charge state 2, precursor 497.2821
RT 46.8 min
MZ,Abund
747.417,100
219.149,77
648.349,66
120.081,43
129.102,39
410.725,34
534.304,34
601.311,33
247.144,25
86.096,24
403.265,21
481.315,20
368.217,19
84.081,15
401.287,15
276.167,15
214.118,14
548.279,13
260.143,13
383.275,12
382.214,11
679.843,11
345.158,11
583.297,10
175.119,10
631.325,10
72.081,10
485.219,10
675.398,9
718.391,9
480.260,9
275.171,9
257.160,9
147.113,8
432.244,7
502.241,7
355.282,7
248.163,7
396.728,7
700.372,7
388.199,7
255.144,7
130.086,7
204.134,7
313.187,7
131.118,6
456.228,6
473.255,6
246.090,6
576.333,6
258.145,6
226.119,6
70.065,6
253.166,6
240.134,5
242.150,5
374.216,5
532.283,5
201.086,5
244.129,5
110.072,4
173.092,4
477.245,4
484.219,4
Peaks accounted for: 147.113 -> y1 +K, 275.171 -> y2 +Q, 403.265 -> y3 +K, 534.304 -> y4 +M, 648.349 -> y5 +N, 747.417 -> y6 +V, 374.216 -> y6²⁺, 247.144 -> b2 +FV, 129.102 -> y1-H2O, 130.086 -> y1-NH3, 257.160 -> y2-H2O, 258.145 -> y2-NH3, 631.325 -> y5-NH3, 219.149 -> a2, 214.118 -> int VN, 246.090 -> int NM, 260.143 -> int MK, 313.187 -> int VVN, 345.158 -> int VNM, 388.199 -> int MKQ, 473.255 -> int VNMK, 502.241 -> int NMKQ, 72.081 -> immonium V, 84.081 -> immonium K-NH3, 120.081 -> immonium F
Putative peptide: FVVNMKQK
Confidence: secure
Modified residues: none
Formula: C45H76N12O11S
Calculated mass: 992.5477 Da
Bonds covered: 6 of 7
From protein: Protein S100-A10 (S100a10, P08207)
Location: 87-94
Organism: Mus musculus
Neutral mass: 992.550 Da
Order taken from the database: F1-V2

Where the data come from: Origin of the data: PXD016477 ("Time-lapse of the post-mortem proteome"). Taxonomy: Mus musculus. Dentaries cleaned, crushed, HCl-demineralised; pellet resuspended in ammonium bicarbonate/DTT/urea, trypsin digested; nano-LC C18 120 min gradient on Q Exactive, DDA top-10, label-free spectral counting. Sample details: strain: CBB6F1; material: mandible (dentary); genotype: wild type; treatment: post-mortem at 21 °C; time: 24 h post-mortem. Protein cleavage by trypsin. The peptides were measured on Q Exactive.